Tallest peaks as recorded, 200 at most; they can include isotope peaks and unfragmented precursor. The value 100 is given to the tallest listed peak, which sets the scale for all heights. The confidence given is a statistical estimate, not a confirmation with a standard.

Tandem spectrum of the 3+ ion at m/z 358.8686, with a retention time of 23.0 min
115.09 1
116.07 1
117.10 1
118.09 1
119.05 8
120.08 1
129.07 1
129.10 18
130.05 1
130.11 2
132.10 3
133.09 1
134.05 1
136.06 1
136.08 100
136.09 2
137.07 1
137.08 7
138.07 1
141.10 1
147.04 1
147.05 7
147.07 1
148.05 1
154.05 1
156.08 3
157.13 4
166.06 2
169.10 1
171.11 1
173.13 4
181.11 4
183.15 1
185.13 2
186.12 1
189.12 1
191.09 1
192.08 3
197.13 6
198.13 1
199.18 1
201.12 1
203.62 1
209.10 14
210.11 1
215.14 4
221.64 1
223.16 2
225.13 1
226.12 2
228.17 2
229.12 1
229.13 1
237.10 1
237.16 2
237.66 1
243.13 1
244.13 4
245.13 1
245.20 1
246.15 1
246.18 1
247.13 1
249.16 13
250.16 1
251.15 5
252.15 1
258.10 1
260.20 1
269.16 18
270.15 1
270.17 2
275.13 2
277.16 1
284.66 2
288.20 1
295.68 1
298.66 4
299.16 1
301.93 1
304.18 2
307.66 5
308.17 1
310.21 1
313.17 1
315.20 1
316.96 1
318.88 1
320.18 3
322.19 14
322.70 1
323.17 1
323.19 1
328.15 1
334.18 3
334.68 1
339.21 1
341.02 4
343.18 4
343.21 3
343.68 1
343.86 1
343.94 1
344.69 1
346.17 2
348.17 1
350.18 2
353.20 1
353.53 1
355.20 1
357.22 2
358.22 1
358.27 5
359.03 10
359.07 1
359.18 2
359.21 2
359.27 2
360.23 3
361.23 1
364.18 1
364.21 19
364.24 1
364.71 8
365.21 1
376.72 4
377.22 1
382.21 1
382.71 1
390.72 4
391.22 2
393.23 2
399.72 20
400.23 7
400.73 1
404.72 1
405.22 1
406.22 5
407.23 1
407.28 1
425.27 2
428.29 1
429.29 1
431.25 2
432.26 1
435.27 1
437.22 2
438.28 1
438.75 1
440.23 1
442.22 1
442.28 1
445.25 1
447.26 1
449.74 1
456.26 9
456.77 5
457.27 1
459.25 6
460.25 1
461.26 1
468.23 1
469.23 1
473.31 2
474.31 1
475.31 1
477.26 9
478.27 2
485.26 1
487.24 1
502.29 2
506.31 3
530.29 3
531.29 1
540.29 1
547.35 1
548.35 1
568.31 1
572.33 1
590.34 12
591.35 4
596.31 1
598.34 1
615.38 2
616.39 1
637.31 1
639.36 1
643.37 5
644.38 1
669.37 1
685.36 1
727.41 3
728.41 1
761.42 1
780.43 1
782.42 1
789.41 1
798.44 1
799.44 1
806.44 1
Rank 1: YLAHLAHHL 0.99
Modifications: none; Elemental formula: C51H75N15O11; Mass error: +6.4 ppm; Matched intensity: 57%; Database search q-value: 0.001; Organism: Homo sapiens; Stretches of unproven order: none
Identified fragments: [(132.10, "y1"), (136.08, "imm. Y"), (137.08, "imm. Y isotope"), (157.13, "int. LA-28"), (181.11, "int. AH-28"), (185.13, "int. LA"), (203.62, "y3^2"), (209.10, "int. AH"), (210.11, "int. AH isotope"), (247.13, "int. HH-28"), (249.16, "a2"), (250.16, "a2 isotope"), (251.15, "y2-18"), (252.15, "y2-18 isotope"), (269.16, "y2"), (270.17, "y2 isotope"), (275.13, "int. HH"), (277.16, "b2"), (295.68, "y5^2"), (322.19, "int. LAH"), (323.19, "int. LAH isotope"), (346.17, "int. AHH"), (353.20, "parent-17^3"), (353.53, "parent-17^3 isotope"), (364.21, "y6^2"), (364.71, "y6^2 isotope"), (365.21, "y6^2 2nd isotope"), (393.23, "int. AHLA"), (399.72, "y7^2"), (400.23, "y7^2 isotope"), (400.73, "y7^2 2nd isotope"), (406.22, "y3"), (407.23, "y3 isotope"), (435.27, "int. LAHL"), (456.26, "y8^2"), (456.77, "y8^2 isotope"), (457.27, "y8^2 2nd isotope"), (459.25, "y4-18"), (460.25, "y4-18 isotope"), (461.26, "y4-18 2nd isotope"), (477.26, "y4"), (478.27, "y4 isotope"), (485.26, "b4"), (590.34, "y5"), (591.35, "y5 isotope"), (598.34, "b5"), (669.37, "b6"), (727.41, "y6"), (728.41, "y6 isotope"), (798.44, "y7"), (799.44, "y7 isotope"), (806.44, "b7")]

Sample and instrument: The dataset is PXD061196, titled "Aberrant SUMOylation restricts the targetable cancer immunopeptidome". The analysed material came from Homo sapiens. Conditions of this sample: strain: Karpas-1106P; material: cells (cell line); health: primary mediastinal large B-cell lymphoma; extract: HLA class-I bound peptides (W6/32 immunopurification). Undigested sample; no protease applied. Fragmentation was carried out by HCD, with Q Exactive as the instrument.